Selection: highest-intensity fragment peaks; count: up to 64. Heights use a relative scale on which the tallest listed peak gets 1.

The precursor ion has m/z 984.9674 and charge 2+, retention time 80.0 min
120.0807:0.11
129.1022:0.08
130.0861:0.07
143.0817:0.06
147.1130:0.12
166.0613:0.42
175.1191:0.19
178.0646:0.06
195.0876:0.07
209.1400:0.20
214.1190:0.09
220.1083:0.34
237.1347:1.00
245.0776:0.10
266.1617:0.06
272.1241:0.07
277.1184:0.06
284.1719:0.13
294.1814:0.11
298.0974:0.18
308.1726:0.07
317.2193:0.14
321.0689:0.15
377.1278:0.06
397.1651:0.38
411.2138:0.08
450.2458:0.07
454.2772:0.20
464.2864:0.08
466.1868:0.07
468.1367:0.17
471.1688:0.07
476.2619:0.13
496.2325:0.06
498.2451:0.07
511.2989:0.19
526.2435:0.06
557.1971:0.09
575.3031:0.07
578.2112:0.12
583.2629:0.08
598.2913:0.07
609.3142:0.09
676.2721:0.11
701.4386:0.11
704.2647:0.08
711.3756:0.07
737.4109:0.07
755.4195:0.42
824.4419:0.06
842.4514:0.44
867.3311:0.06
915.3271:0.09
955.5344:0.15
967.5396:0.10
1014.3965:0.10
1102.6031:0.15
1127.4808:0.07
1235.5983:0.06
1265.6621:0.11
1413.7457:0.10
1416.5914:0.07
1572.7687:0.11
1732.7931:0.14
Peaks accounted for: y1 +K (147.11), y3 +GL (317.22), y4 +H (454.28), y5 +G (511.30), y7 +PF (755.42), y8 +S (842.45), y9 +I (955.53), y10 +F (1102.60), y11 +Y (1265.66), y13 +C(cam)F (1572.77), y14 +C(cam) (1732.79), b2 +VH (237.13), b3 +C(cam) (397.17), b4 +C(cam) (557.20), b5 +F (704.26), b6 +Y (867.33), b7 +F (1014.40), b8 +I (1127.48), y1-H2O (129.10), y1-NH3 (130.09), y8-H2O (824.44), a2 (209.14), a5 (676.27), GH internal (195.09), HC(cam) internal (298.10), HGL internal (308.17), C(cam)C(cam) internal (321.07), C(cam)C(cam)F internal (468.14), C(cam)FY internal (471.17), PFGHG internal (496.23), PFGHGL internal (609.31), imm(F) (120.08)
Call: VHC(cam)C(cam)FYFISPFGHGLK [99%]
Theoretical neutral mass: 1967.9175 Da | Intensity explained: 62% | Taxon: Homo sapiens | Neutral mass: 1967.920 Da | Residues the ladder does not order: V1-H2, P10-F11, G14-L15

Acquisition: The sample was obtained from Homo sapiens. The sample: clinical group: histologically normal; time: fetal; material: brain; extract: basic reversed-phase peptide fractionation; method: basic reversed-phase fractionation, LTQ Orbitrap Elite; fraction: 14. Protease for the digest: trypsin. MS/MS fragmentation: HCD.